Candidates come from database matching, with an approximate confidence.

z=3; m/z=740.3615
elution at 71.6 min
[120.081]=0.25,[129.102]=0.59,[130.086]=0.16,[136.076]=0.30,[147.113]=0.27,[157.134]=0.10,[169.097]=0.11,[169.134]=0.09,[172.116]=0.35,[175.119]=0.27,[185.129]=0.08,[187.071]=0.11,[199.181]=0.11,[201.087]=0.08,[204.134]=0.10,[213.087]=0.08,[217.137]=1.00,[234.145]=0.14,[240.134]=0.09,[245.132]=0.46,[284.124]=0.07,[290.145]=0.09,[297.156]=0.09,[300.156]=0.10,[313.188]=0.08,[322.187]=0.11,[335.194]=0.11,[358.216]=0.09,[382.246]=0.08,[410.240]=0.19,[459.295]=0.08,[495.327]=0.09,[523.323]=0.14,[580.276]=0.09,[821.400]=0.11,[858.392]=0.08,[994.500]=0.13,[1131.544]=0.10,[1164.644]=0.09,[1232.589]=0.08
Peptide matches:
1. MLLADAETAATHSDIVNMTSK (confidence 90%)
Chemical formula: C92H155N25O34S2 | Precursor error: +0.8 ppm | Matched intensity: 47% | Bond coverage: 8 of 20 | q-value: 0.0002 | Measured neutral mass: 2218.063 Da | Residues whose order the peaks leave open: M1-L2, A4-A10, H12-V16, N17-M18
Peaks accounted for:
147.113: y1
234.145: y2
335.194: y3
580.276: y5
1131.544: y10
1232.589: y11
245.132: b2
358.216: b3
129.102: y1-H2O
130.086: y1-NH3
217.137: a2
300.156: LAD internal

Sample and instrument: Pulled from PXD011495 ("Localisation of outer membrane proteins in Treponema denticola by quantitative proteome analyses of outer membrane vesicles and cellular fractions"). Sample source (organism): Treponema denticola ATCC 35405. Sample conditions: strain: ATCC 35405. The peptides result from digestion with trypsin. Acquisition was done on Q Exactive.